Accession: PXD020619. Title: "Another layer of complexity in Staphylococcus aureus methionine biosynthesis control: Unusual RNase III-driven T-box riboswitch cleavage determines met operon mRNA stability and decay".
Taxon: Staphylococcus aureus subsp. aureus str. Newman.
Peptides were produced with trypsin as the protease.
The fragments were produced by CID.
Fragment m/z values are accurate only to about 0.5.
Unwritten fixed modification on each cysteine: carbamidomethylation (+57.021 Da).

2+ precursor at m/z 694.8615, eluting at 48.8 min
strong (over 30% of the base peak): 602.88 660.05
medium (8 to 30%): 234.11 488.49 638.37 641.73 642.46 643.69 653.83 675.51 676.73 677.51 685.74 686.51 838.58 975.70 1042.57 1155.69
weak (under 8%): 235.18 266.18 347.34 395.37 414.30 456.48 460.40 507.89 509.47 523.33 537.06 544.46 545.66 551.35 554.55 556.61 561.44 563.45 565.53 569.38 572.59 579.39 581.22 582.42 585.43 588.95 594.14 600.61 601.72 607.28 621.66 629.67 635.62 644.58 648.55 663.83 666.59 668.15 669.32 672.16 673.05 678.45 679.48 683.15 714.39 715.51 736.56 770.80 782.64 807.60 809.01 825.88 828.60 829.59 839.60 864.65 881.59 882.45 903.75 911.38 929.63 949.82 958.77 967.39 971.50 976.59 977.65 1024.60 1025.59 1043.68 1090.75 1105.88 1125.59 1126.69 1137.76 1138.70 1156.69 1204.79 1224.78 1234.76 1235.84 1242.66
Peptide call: LANDHYNTLISK (very strong)
Precursor error: -0.8 ppm | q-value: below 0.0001 | Stretches of unproven order: N3-D4
What each peak is: y2 (234.11) | y3 (347.34) | b4 (414.30) | y4 (460.40) | y8^2+ (488.49) | a5 (523.33) | b5 (551.35) | y5 (561.44) | y10^2+ (602.88) | y11^2+ (638.37) | y6 (675.51) | p-H2O^2+ (685.74) | b6 (714.39) | b6 iso1 (715.51) | b7 (828.60) | y7 (838.58) | y7 iso1 (839.60) | b8 (929.63) | y8 (975.70) | y8 iso1 (976.59) | b9-H2O (1024.60) | b9 (1042.57) | b9 iso1 (1043.68) | b10-H2O (1137.76) | b10 (1155.69) | b10 iso1 (1156.69) | b11-H2O (1224.78) | b11 (1242.66)